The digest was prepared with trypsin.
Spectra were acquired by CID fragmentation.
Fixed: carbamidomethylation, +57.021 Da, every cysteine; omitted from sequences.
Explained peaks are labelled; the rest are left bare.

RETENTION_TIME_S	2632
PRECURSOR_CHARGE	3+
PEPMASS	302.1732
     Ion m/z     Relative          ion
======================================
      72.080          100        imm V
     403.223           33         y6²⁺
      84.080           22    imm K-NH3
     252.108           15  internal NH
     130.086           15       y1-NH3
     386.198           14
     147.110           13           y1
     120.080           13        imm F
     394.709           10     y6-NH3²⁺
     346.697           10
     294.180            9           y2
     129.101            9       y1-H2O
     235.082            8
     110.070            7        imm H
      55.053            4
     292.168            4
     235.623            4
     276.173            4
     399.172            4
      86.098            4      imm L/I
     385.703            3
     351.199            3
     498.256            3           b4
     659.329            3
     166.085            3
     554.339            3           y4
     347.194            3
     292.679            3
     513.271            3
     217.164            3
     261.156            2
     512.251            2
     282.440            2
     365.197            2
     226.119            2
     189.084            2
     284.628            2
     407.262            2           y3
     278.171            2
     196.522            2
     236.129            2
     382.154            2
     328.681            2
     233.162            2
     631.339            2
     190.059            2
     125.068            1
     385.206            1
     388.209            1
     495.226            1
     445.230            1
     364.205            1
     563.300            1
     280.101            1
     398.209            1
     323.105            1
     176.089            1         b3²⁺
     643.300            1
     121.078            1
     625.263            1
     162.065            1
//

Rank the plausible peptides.
VNHFLFK
Confidence in the match: confident, 99%

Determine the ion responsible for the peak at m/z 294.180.
m/z 294.180 is identified as y2, representing the last 2 residues (FK), charge 1+.

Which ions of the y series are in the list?
y1, y2, y3, y4 and y6.